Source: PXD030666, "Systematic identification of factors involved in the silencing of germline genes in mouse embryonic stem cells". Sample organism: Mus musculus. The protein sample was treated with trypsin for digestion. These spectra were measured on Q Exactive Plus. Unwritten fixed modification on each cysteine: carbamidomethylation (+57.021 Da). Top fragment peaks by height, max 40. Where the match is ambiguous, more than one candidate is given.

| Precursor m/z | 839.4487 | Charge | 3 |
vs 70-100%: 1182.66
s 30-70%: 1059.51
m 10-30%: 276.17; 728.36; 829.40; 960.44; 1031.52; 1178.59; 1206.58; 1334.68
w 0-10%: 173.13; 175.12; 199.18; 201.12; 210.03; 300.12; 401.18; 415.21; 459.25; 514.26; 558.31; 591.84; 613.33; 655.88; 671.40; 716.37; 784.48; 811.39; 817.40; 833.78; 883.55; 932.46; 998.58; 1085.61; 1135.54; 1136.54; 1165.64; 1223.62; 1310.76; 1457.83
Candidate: REDIVDTMVFKPSDVLLVHFR
Reliability: 99%
Close rivals: none found
Formula: C114H182N30O32S | Calculated mass: 2515.3257 Da | Mass error: -0.6 ppm | Bond coverage: 17 of 20 | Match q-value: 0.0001 | Species: Mus musculus | Order taken from the database: R1-D3, H19-F20
Fragment ions:
* 1182.66 = y10
* 1059.51 = b9
* 1206.58 = b10
* 960.44 = b8
* 276.17 = internal-FK
* 728.36 = b6
* 829.40 = b7
* 1031.52 = a9
* 1178.59 = a10
* 1334.68 = b11
* 883.55 = y7
* 591.84 = y10^2
* 1457.83 = y12
* 655.88 = y11^2
* 1085.61 = y9
* 1310.76 = y11
* 671.40 = y5
* 784.48 = y6
* 459.25 = y3
* 811.39 = b7-H2O
* 558.31 = y4
* 998.58 = y8
* 401.18 = b3
* 175.12 = y1
* 415.21 = b7^2
* 300.12 = internal-PSD
* 1165.64 = y10-NH3
* 613.33 = b5
* 716.37 = b12^2
* 833.78 = prec-NH3^3
* 514.26 = b4
* 817.40 = b14^2